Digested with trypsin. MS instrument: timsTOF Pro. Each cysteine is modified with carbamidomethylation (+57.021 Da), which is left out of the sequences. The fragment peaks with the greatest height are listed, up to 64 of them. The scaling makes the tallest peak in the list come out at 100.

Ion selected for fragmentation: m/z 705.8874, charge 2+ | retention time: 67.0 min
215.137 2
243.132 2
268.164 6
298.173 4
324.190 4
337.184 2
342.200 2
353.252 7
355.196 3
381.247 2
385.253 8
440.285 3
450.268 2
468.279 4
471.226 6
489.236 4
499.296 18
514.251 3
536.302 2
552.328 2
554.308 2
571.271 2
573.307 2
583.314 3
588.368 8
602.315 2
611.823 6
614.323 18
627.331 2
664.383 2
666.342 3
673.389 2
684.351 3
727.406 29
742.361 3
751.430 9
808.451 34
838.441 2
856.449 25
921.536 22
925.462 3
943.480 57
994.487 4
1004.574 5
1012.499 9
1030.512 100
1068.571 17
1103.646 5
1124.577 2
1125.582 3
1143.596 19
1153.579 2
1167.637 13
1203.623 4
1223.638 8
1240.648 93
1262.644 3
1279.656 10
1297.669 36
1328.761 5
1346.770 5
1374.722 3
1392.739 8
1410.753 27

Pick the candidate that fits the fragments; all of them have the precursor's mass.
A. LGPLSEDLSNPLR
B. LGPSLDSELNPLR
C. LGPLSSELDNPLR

(C)

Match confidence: 0.90
Matched peaks: y9 at 1030.51, y11 at 1240.65, y8 at 943.48, y12 at 1297.67, y6 at 727.41, p at 1410.75, y7 at 856.45, y10 at 1143.60, y5 at 614.32, y4 at 499.30, y12-H2O at 1279.66, y9-H2O at 1012.50, y3 at 385.25, a4 at 353.25, y11-H2O²⁺ at 611.82, b3 at 268.16, b5 at 468.28, int(PLS) at 298.17, b7 at 684.35, a5 at 440.29, int(GPLS) at 355.20, y10-H2O at 1125.58, b7-H2O at 666.34, y8-H2O at 925.46, int(PLSSE) at 514.25, y7-H2O at 838.44, b4 at 381.25, int(PLSSEL) at 627.33, b5-H2O at 450.27
Probable co-eluting peptide: EIVM[+15.9949]LGYGTLVAK/2 at m/z 705.39, with b2 at 243.13, b3 at 342.20, b4 at 489.24, y6 at 588.37, b5 at 602.32, y7 at 751.43, y8 at 808.45, y9 at 921.54, y10 at 1068.57, y11 at 1167.64